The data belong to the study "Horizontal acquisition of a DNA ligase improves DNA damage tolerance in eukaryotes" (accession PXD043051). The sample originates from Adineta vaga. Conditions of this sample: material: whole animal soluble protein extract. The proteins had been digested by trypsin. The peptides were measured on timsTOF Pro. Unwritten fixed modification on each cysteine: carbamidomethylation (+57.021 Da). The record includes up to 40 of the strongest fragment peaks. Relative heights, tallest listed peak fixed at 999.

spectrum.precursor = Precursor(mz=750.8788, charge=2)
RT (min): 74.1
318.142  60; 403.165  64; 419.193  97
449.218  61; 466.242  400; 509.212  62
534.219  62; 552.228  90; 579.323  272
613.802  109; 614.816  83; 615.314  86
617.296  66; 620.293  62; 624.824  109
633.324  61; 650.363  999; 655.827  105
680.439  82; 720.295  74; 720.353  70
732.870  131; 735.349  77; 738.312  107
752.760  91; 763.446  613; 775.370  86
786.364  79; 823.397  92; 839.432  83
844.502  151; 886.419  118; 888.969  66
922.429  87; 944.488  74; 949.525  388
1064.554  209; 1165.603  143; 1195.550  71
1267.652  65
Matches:
#1 FSTTDWIAIYQR [99%]
Modifications: none
Chemical formula: C70H101N17O20
Calculated monoisotopic mass: 1499.7409 Da
Precursor mass error: +1.4 ppm
Observed mass: 1499.743 Da
Peak annotations: {"650.363": "y5", "763.446": "y6", "466.242": "y3", "949.525": "y7", "579.323": "y4", "1064.554": "y8", "1165.603": "y9", "624.824": "y10-H2O²⁺", "738.312": "b6", "419.193": "b4-H2O", "552.228": "b5", "922.429": "b8", "720.295": "b6-H2O", "534.219": "b5-H2O", "449.218": "y3-NH3", "318.142": "b3-H2O"}